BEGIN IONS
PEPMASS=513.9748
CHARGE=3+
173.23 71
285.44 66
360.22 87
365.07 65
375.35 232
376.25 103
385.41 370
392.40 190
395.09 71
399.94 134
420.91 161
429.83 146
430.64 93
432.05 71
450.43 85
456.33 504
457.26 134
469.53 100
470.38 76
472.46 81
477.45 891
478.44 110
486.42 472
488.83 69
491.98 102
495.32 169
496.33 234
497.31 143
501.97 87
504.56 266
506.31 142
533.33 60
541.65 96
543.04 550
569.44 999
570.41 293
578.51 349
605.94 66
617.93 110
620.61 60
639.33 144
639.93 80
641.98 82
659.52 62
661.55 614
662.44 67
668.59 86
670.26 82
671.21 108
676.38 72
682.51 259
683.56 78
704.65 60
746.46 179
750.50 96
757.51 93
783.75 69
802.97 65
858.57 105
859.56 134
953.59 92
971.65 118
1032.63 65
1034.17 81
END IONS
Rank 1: TVINTVETLIAPLR, firm
Mods: none
Elemental formula: C69H122N18O21
Monoisotopic mass: 1538.9032 Da
Explained intensity: 62%
Bonds covered: 6 of 13
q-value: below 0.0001
Precursor neutral mass: 1538.903 Da
Residues whose order the peaks leave open: T1-T5, V6-E7, P12-R14
Ion assignments: 569.44 y5 | 477.45 b9-H2O++ | 661.55 y12-H2O++ | 543.04 b10++ | 456.33 y4 | 486.42 b9++ | 385.41 y3 | 578.51 b11++ | 570.41 y5 isotope | 682.51 y6 | 392.40 y7++ | 420.91 b8-H2O++ | 429.83 b8++ | 506.31 y9++ | 457.26 y4 isotope | 971.65 b9 | 617.93 b12-H2O++ | 858.57 b8 | 757.51 b7 | 953.59 b9-H2O | 173.23 a2 | 783.75 y7 | 285.44 y5++

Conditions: Organisms in this study: Bathymodiolus thermophilus and Bathymodiolus azoricus. Conditions of this sample: material: gill tissue. Proteolysis: trypsin. The fragment scans are low resolution (about ±0.5 m/z).